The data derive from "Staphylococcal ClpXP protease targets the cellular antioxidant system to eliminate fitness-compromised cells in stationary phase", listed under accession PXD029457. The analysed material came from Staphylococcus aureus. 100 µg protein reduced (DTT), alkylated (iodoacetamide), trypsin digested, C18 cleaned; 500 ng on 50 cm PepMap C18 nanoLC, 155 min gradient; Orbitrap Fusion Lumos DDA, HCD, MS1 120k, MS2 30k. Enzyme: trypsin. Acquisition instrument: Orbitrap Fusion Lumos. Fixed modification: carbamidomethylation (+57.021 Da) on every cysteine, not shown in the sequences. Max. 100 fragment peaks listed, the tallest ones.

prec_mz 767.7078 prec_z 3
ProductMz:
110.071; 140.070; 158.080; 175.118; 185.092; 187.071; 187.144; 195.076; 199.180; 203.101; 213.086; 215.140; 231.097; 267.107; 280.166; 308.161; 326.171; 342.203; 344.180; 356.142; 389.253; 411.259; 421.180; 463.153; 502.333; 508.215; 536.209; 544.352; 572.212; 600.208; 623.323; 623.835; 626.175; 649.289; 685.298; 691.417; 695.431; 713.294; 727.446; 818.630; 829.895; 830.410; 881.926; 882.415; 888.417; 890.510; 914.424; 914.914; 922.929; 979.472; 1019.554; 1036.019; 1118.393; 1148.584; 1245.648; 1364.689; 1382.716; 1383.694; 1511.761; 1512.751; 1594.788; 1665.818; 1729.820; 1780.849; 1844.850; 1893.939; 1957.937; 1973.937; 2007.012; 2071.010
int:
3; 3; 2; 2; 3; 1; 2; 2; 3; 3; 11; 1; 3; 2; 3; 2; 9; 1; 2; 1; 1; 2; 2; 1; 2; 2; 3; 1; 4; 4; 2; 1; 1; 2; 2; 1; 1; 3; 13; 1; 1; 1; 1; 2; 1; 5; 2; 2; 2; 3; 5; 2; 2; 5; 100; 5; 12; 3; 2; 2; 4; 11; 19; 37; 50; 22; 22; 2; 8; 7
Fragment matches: {"175.118": "y1 +R", "389.253": "y3 +TI", "502.333": "y4 +L", "727.446": "y6 +PQ", "890.510": "y7 +Y", "1019.554": "y8 +E", "1148.584": "y9 +E", "1245.648": "y10 +P", "623.323": "y10++", "1382.716": "y11 +H", "1511.761": "y12 +E", "829.895": "y13++ +M(ox)", "1729.820": "y14 +A", "1844.850": "y15 +D", "922.929": "y15++", "1957.937": "y16 +I", "979.472": "y16++", "2071.010": "y17 +L", "1036.019": "y17++", "231.097": "b2 +ET", "344.180": "b3 +L", "1364.689": "y11-H2O", "1594.788": "y13-CH4SO", "1665.818": "y14-CH4SO", "1780.849": "y15-CH4SO", "914.424": "y15-NH3++", "1893.939": "y16-CH4SO", "2007.012": "y17-CH4SO", "213.086": "b2-H2O", "326.171": "b3-H2O", "203.101": "a2", "187.071": "internal DA", "187.144": "internal TL-CO", "215.140": "internal TL", "267.107": "internal EH", "342.203": "internal LID", "356.142": "internal PEE", "463.153": "internal DAM(ox)E", "110.071": "imm. H"}
Rank 1: ETLIDAM(ox)EHPEEYPQLTIR (secure)
Precursor error: +0.9 ppm; Intensity explained: 85%; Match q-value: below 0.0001; From protein: Formate acetyltransferase (pflB, Q99WZ7); Position in protein: 703-721; Protein's organism: Staphylococcus aureus; Observed mass: 2300.102 Da; Residues the ladder does not order: E1-T2, P14-Q15, T17-I18